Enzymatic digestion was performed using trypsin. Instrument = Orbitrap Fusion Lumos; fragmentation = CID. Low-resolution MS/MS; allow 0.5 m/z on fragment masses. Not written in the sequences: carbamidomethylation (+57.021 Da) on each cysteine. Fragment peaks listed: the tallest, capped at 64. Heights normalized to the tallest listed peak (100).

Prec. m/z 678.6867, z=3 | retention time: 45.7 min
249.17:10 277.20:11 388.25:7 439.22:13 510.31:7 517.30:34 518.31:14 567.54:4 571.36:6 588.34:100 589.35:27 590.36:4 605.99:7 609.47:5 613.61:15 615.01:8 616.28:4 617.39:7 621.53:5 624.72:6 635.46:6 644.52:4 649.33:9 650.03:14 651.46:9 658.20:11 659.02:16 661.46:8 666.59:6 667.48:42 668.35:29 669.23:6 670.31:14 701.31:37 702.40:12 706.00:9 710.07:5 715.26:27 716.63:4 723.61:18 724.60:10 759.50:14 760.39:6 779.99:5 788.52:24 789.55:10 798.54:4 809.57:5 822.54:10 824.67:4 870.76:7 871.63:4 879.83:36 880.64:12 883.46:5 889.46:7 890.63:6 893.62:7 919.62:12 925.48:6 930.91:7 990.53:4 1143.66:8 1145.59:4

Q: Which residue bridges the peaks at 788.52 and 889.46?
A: A residue mass of 101.05, that of threonine (T), matches the observed gap of 100.94.

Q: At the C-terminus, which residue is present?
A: That is arginine (R).

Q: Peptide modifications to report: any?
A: No, none.

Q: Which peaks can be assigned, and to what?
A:
249.17 a2
277.20 b2
388.25 y3
517.30 y4
518.31 y4 iso1
571.36 y5-NH3
588.34 y5
589.35 y5 iso1
590.36 b5
615.01 b11-H2O²⁺
661.46 b6
667.48 b12²⁺
701.31 y6
702.40 y6 iso1
759.50 b14²⁺
779.99 y14²⁺
788.52 y7
789.55 y7 iso1
798.54 b7
879.83 y16²⁺
889.46 y8
990.53 y9
1145.59 b10

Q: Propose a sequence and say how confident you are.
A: YLAQNAHVFTTSIAENVR, 99%

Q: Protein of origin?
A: Thiol reductant ABC exporter, CydC subunit (H641_03892, U1EZP7), residues 500 to 517; it is shared, with other genes numbering 2.